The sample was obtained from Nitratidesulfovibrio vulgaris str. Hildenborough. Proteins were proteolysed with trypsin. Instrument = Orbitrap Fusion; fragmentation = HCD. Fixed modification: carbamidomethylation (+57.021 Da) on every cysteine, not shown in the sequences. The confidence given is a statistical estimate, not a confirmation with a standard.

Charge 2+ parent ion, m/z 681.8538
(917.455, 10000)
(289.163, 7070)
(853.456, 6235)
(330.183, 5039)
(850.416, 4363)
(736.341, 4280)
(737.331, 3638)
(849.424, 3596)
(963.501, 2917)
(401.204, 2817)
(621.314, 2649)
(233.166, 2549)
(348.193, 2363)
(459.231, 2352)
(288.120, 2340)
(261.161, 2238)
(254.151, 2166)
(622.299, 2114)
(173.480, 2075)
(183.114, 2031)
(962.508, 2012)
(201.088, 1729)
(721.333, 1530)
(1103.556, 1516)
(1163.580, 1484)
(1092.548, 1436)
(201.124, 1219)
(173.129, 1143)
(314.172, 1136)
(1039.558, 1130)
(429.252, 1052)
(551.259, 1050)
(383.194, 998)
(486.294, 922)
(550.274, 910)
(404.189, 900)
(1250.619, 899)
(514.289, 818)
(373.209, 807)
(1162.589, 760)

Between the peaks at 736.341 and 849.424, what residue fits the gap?
The separation is 113.083, consistent with leucine or isoleucine (L/I) at residue mass 113.084.

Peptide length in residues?
Peptide length = 12 residues.

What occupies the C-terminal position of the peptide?
R, that is, arginine.

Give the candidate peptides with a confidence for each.
  LSAELLDAFNNR [99%]

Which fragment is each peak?
173.129 a2+, 183.114 b2-H2O+, 201.124 b2+, 254.151 b3-H2O+, 288.120 internal-SAE, 289.163 y2+, 314.172 internal-AEL, 373.209 a4+, 383.194 b4-H2O+, 401.204 b4+, 486.294 a5+, 514.289 b5+, 550.274 y4+, 621.314 y5+, 736.341 y6+, 849.424 y7+, 962.508 y8+, 1162.589 y10+
Another precursor seems to contribute: IFSVPVGDAVM[+15.9949]GR, 2+, precursor 682.36. Ions: 261.161 b2+, 348.193 b3+, 721.333 y7+, 917.455 y9+, 1103.556 y11+, 1250.619 y12+